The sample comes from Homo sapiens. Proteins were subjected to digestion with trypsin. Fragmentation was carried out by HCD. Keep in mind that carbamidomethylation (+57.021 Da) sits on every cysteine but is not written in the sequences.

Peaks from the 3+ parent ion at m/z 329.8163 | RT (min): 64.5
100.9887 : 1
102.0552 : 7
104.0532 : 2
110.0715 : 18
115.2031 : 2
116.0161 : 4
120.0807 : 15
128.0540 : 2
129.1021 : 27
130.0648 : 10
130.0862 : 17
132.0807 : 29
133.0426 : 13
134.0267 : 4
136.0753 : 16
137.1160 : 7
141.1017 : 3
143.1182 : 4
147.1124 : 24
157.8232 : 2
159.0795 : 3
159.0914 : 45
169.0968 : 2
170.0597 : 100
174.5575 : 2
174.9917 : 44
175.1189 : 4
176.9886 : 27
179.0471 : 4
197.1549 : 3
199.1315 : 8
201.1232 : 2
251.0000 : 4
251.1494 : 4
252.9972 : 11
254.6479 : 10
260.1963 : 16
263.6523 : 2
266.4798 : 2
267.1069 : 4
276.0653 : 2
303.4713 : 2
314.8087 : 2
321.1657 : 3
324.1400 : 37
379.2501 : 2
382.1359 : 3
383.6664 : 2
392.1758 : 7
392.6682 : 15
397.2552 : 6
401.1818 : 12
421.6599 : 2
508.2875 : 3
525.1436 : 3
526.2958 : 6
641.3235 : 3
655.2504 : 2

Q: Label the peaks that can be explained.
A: 147.1124 is y1; 260.1963 is y2; 397.2552 is y3; 199.1315 is y3²⁺; 526.2958 is y4; 263.6523 is y4²⁺; 641.3235 is y5; 321.1657 is y5²⁺; 401.1818 is y6²⁺; 129.1021 is y1-H2O; 130.0862 is y1-NH3; 508.2875 is y4-H2O; 254.6479 is y4-H2O²⁺; 392.1758 is y6-H2O²⁺; 392.6682 is y6-NH3²⁺; 324.1400 is parent-NH3³⁺; 382.1359 is int N[+0.9840]EH; 102.0552 is imm(E); 110.0715 is imm(H); 133.0426 is imm(C(cam)); 159.0914 is imm(W)

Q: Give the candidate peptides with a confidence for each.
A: WCN[+0.9840]EHLK
Confidence: confident
Alternative assignments: none close